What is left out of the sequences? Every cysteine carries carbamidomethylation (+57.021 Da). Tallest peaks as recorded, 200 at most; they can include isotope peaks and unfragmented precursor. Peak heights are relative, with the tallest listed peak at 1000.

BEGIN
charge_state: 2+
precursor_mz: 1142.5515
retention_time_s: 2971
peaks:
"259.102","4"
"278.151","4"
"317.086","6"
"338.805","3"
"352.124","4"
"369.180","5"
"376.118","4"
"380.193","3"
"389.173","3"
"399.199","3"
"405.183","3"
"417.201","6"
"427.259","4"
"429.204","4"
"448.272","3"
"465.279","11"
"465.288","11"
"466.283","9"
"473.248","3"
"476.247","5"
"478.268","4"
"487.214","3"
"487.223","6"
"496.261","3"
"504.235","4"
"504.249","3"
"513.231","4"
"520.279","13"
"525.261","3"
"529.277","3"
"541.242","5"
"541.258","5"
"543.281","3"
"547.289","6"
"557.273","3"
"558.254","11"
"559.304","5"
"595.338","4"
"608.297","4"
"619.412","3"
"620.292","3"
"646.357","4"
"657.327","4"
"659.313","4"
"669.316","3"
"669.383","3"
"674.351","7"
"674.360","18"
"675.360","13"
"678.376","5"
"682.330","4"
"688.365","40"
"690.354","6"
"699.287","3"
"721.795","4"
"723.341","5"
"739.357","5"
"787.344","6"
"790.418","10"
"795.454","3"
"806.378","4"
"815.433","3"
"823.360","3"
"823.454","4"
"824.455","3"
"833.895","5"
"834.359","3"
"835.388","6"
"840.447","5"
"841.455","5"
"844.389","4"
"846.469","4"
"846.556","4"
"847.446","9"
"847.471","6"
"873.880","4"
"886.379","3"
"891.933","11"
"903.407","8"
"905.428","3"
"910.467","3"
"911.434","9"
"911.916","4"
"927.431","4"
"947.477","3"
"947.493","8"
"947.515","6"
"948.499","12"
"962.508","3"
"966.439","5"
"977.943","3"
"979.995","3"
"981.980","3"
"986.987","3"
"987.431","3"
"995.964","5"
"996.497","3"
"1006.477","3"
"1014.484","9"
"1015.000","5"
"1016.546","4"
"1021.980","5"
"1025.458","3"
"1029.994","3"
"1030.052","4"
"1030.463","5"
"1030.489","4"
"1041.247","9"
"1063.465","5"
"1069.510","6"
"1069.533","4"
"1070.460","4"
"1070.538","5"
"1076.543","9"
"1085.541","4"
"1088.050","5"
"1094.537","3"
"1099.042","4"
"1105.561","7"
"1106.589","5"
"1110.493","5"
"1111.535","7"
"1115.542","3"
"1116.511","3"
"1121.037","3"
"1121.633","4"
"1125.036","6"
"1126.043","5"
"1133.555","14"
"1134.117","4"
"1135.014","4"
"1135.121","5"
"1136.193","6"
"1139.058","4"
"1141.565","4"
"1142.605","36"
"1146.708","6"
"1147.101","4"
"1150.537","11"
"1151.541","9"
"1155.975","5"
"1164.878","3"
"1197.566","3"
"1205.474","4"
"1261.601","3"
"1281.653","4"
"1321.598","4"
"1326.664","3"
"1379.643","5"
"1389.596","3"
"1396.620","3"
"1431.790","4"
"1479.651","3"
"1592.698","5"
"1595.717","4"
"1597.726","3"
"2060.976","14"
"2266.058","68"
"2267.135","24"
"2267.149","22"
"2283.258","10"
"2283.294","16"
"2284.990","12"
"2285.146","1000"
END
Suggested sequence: QEFVAVNDTFGESATPAELMK (confidence 0.60)
Precursor neutral mass: 2283.088 Da
Fragment assignments:
| m/z | ion |
|---|---|
| 688.37 | y6 |
| 674.36 | b6 |
| 1133.56 | y11 |
| 675.36 | b6 iso1 |
| 520.28 | y4 |
| 558.25 | b5-NH3 |
| 1076.54 | y10 |
| 903.41 | b8 |
| 947.49 | y9 |
| 487.22 | b4-NH3 |
| 1069.51 | y20-H2O^2 |
| 476.25 | a4 |
| 1592.70 | y15-H2O |
| 657.33 | b6-NH3 |
| 646.36 | a6 |
| 682.33 | y13-H2O^2 |
| 278.15 | y2 |
| 504.25 | b4 |
| 886.38 | b8-NH3 |
| 557.27 | b5-H2O |
| 1116.51 | y11-NH3 |
| 405.18 | b3 |
| 1479.65 | y14-NH3 |
| 1115.54 | y11-H2O |
| 987.43 | b9-NH3 |

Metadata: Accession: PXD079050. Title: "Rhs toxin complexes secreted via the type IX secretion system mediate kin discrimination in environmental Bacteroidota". This one is from Chryseobacterium nematophagum. Conditions of this sample: material: culture supernatant (secreted proteins); time: overnight culture; extract: TCA precipitation. The enzyme used for digestion was trypsin. The mass spectrometer used for acquisition was timsTOF HT.